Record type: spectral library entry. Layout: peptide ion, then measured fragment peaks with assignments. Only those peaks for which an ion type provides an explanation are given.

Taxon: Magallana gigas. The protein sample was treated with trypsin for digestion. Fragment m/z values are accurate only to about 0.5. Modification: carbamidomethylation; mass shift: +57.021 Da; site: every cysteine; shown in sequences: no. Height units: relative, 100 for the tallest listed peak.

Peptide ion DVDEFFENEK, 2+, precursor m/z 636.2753
1057.36; I=100.0 <y8>
666.29; I=77.2 <y5>
813.36; I=68.1 <y6>
627.51; I=63.9 <parent-H2O^2+>
1058.34; I=40.0 <y8 iso1>
519.20; I=39.4 <y4>
606.21; I=37.8 <b5>
753.21; I=30.5 <b6>
390.25; I=27.7 <y3>
814.33; I=27.7 <y6 iso1>
882.33; I=27.5 <b7>
459.16; I=26.9 <b4>
942.39; I=24.4 <y7>
667.23; I=20.4 <y5 iso1>
529.28; I=19.7 <y8^2+>
215.09; I=16.7 <b2>
588.15; I=14.3 <b5-H2O>
607.25; I=13.4 <b5 iso1>
187.08; I=11.6 <a2>
520.29; I=10.6 <y4 iso1>
943.48; I=10.4 <y7 iso1>
754.33; I=10.1 <b6 iso1>
996.30; I=9.8 <b8>
883.39; I=9.2 <b7 iso1>
431.18; I=8.8 <a4>
Confidence in the match: secure, 99%

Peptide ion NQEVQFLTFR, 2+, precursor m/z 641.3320
811.51; I=100.0 <y6>
423.34; I=81.4 <y3>
1039.56; I=74.4 <y8>
632.06; I=67.2 <parent-H2O^2+>
683.45; I=49.1 <y5>
910.57; I=48.9 <y7>
471.30; I=35.7 <b4>
372.27; I=35.0 <b3>
1040.57; I=32.7 <y8 iso1>
859.49; I=31.8 <b7>
243.19; I=27.7 <b2>
536.30; I=26.5 <y4>
812.51; I=25.0 <y6 iso1>
911.56; I=24.2 <y7 iso1>
842.45; I=17.5 <b7-NH3>
665.41; I=17.4 <y5-H2O>
746.49; I=15.5 <b6>
860.48; I=15.5 <b7 iso1>
599.39; I=14.6 <b5>
684.45; I=14.6 <y5 iso1>
226.14; I=13.7 <b2-NH3>
322.28; I=13.5 <y2>
424.31; I=11.9 <y3 iso1>
454.29; I=11.5 <b4-NH3>
794.60; I=7.5 <y6-NH3>
Confidence in the match: secure, 99%

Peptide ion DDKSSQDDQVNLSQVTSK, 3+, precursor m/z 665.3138
649.35; I=100.0 <y6>
876.43; I=85.2 <y8>
559.82; I=53.5 <b10^2+>
650.47; I=41.0 <y6 iso1>
877.44; I=39.3 <y8 iso1>
830.46; I=35.7 <b15^2+>
550.83; I=31.0 <b10-H2O^2+>
881.08; I=28.2 <b16^2+>
762.44; I=27.9 <y7>
616.61; I=23.4 <b11^2+>
510.37; I=22.9 <b9^2+>
562.28; I=21.3 <y5>
716.94; I=20.6 <b13^2+>
859.39; I=20.4 <y8-NH3>
1019.34; I=20.1 <b9>
335.18; I=16.5 <y3>
821.60; I=15.7 <b15-H2O^2+>
643.17; I=15.5 <b6-H2O>
772.04; I=14.7 <b14-H2O^2+>
434.31; I=13.8 <y4>
488.29; I=13.1 <y9^2+>
673.50; I=12.4 <b12^2+>
1118.32; I=12.3 <b10>
438.83; I=11.8 <y8^2+>
975.52; I=11.8 <y9>
Confidence in the match: secure, 99%